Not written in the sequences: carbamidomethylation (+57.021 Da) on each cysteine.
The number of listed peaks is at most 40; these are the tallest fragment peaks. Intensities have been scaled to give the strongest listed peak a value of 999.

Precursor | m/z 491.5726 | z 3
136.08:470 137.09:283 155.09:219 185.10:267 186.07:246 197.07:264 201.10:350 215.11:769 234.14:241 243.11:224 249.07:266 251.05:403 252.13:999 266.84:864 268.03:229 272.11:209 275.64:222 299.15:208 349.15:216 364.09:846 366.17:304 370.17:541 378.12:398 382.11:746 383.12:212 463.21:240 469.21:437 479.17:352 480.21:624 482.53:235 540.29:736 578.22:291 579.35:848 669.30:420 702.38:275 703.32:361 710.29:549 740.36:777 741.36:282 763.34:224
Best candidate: EHDPVGQMVNNPK(+8) (near certain, 99%)
PTMs: a heavy SILAC label on K13
Chemical formula: C55[13C]6H97N17[15N]2O21S
Explained intensity: 42%
Cleavages seen: 8 of 12
Protein: Exportin-2 (CSE1L, P55060)
Protein's organism: Homo sapiens
Precursor neutral mass: 1471.696 Da
Ions assigned: y1+ at 155.09, y2+ at 252.13, y3+ at 366.17, y4+ at 480.21, y5+ at 579.35, y6+ at 710.29, b4+ at 479.17, b5+ at 578.22, b7+ at 763.34, y2-H2O+ at 234.14, y3-NH3+ at 349.15, y4-NH3+ at 463.21, b2-H2O+ at 249.07, b3-H2O+ at 364.09, b3+ or b7++ at 382.11

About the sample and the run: The sample derives from Homo sapiens. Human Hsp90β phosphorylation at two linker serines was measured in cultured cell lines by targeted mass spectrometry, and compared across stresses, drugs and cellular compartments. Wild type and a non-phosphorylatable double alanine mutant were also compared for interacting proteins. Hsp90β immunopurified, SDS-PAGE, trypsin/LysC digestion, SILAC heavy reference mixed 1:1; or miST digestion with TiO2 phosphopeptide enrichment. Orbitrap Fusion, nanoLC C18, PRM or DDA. Instrument = Orbitrap Fusion. Low-resolution MS/MS; allow 0.5 m/z on fragment masses.